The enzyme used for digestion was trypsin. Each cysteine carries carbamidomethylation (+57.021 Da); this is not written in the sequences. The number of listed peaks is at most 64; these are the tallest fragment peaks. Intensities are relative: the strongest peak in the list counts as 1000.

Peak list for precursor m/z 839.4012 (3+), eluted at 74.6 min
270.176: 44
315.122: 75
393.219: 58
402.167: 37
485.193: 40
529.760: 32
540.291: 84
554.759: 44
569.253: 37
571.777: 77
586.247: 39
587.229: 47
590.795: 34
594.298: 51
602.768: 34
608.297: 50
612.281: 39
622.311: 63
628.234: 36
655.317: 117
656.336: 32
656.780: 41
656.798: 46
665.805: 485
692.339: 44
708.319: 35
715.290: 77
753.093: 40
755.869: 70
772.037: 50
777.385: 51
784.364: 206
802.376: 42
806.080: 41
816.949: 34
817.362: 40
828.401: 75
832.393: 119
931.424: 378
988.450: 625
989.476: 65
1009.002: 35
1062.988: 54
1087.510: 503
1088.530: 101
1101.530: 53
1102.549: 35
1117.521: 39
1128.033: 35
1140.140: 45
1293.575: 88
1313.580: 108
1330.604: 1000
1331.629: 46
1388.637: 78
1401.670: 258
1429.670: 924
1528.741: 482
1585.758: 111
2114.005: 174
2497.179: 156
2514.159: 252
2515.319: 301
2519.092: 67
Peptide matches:
#1 DAQSTTEKPVASDVVGFEDFFAR (99%)
Modifications: none
Molecular formula: C111H166N28O39
Mass error: -2.0 ppm
Bonds covered: 12 of 22
Order taken from the database: D1-Q3, S4-K8, P9-A11, F21-R23
Annotation:
393.22 y3
540.29 y4
655.32 y5
784.36 y6
931.42 y7
988.45 y8
1087.51 y9
1388.64 y12
828.40 y15^2+
1101.53 y20^2+
608.30 b12^2+
1330.60 b13
665.81 b13^2+
1429.67 b14
1528.74 b15
1585.76 b16
485.19 b5-H2O
586.25 b6-H2O
587.23 b6-NH3
715.29 b7-H2O
1313.58 b13-NH3
656.80 b13-H2O^2+
755.87 b15-H2O^2+
1401.67 a14